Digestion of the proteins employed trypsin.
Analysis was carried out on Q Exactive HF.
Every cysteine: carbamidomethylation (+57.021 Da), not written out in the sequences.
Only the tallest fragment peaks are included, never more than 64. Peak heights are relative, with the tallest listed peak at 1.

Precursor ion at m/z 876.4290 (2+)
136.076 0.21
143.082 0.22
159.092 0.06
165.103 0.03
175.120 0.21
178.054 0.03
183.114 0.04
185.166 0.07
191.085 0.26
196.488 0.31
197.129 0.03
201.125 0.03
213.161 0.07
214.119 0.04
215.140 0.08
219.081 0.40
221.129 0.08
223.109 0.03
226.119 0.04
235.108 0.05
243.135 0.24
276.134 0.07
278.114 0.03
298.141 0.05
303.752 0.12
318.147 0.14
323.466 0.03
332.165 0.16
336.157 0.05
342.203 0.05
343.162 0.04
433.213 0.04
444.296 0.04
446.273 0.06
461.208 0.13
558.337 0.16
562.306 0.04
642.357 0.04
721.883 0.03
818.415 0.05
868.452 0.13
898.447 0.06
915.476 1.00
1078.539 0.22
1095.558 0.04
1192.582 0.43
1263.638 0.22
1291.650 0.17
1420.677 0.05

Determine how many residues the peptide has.
It has 15 residues.

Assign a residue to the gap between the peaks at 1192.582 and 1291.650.
That is a gap of 99.068, so it matches valine (V) (residue mass 99.068).

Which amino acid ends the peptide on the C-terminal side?
Arginine, written R.

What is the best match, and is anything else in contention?
SMLEVNYPMENGIVR (0.99)

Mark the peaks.
y1 at 175.120; y4 at 444.296; y5 at 558.337; y7 at 818.415; y8 at 915.476; y9 at 1078.539; y10 at 1192.582; y11 at 1291.650; b2 at 219.081; b3 at 332.165; b4 at 461.208; y8-NH3 at 898.447; a2 at 191.085; a4 at 433.213; int IV-CO at 185.166; int IV at 213.161; int VN at 214.119; int LE-CO at 215.140; int LE at 243.135; int NY at 278.114; int LEV at 342.203; int EVN at 343.162; imm. Y at 136.076

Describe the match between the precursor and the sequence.
We calculate m/z 876.4264, so the error is +3.0 ppm.

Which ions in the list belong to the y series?
y1, y4, y5, y7, y8, y9, y10 and y11.

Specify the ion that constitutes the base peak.
You are looking at y8 at m/z 915.476, which corresponds to the last 8 residues (PMENGIVR), charge 1+.